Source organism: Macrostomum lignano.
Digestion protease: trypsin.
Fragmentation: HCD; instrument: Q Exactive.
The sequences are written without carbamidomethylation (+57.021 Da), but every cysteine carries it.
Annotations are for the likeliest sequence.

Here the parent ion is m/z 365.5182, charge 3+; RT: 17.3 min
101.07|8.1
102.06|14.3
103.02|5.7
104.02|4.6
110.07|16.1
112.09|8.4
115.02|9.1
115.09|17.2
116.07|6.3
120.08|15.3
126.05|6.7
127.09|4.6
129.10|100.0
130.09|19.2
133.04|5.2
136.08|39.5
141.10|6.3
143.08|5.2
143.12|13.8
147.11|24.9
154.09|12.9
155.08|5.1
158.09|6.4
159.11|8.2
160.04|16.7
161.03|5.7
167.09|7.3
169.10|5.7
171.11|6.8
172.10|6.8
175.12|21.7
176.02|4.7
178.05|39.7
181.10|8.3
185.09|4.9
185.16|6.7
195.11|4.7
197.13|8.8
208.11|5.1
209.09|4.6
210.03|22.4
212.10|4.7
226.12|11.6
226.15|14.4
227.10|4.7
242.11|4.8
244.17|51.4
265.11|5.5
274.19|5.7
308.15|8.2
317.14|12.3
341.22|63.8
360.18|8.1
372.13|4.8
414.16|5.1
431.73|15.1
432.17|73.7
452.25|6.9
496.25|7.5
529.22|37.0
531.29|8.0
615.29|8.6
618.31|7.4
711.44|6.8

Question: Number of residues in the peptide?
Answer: A total of 9 residues.

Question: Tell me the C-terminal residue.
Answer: Lysine, written K.

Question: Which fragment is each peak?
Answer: 147.11: y1 | 244.17: y2 | 341.22: y3 | 171.11: y3^2+ | 317.14: b2 | 432.17: b3 | 529.22: b4 | 265.11: b4^2+ | 129.10: y1-H2O | 130.09: y1-NH3 | 226.15: y2-H2O | 452.25: y4-NH3 | 414.16: b3-H2O | 101.07: Imm-Q | 112.09: Imm-R-NH3 | 133.04: Imm-C(cam)

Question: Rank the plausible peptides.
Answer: RCDPPQPPK
Assignment confidence: confident, 99%
Competing matches: nothing close

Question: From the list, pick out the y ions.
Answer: y1, y2 and y3.

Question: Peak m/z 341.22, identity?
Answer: m/z 341.22 corresponds to y3, i.e. the last 3 residues (PPK), charge 1+.

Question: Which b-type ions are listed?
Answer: b2, b3 and b4.

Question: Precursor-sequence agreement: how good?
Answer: Taking 365.5186 as the calculated m/z, the error equals -1.0 ppm.